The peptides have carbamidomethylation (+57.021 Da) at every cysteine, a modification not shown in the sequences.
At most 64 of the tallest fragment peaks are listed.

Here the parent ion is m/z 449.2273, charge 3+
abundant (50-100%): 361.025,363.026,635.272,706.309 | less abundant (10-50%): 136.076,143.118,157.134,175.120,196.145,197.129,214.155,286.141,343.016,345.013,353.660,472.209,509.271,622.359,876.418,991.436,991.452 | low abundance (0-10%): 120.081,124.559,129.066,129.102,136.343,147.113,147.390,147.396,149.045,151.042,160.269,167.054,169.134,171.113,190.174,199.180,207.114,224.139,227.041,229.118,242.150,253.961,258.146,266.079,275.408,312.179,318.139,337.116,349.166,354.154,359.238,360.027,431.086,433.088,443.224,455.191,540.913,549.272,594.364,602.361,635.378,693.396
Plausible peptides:
- QLLDGLAYCHR (prob. 99%)
Molecular formula: C58H92N18O17S | Precursor mass error: -0.6 ppm | Matched intensity: 60% | Cleavages seen: 8 of 10 | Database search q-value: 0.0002 | Observed mass: 1344.660 Da | Order not shown by the fragments: Q1-L2, G5-L6
What each peak is:
| m/z | ion |
|---|---|
| 706.309 | y5 |
| 635.272 | y4 |
| 472.209 | y3 |
| 509.271 | b5-H2O |
| 136.076 | Imm-Y |
| 286.141 | LDG internal |
| 876.418 | y7 |
| 622.359 | b6-H2O |
| 175.120 | y1 |
| 214.155 | a2 |
| 991.436 | y8 |
| 353.660 | y5++ |
| 143.118 | GL-CO internal |
| 693.396 | b7-H2O |
| 312.179 | y2 |
| 224.139 | b2-H2O |
| 318.139 | y4++ |
| 229.118 | LD internal |
| 171.113 | GL internal |
| 242.150 | b2 |
| 455.191 | y3-NH3 |
| 443.224 | precursor-H2O+++ |

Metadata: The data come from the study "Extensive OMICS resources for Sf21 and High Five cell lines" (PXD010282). The study's record names Spodoptera frugiperda and Trichoplusia ni. Conditions of this sample: strain: High Five; material: cells; extract: tryptic peptides, high pH reversed-phase prefractionated; method: MaxQuant Andromeda peak list, HCD FTMS. The sample was digested using trypsin. The software merged each recognised isotope cluster into one peak at charge 1.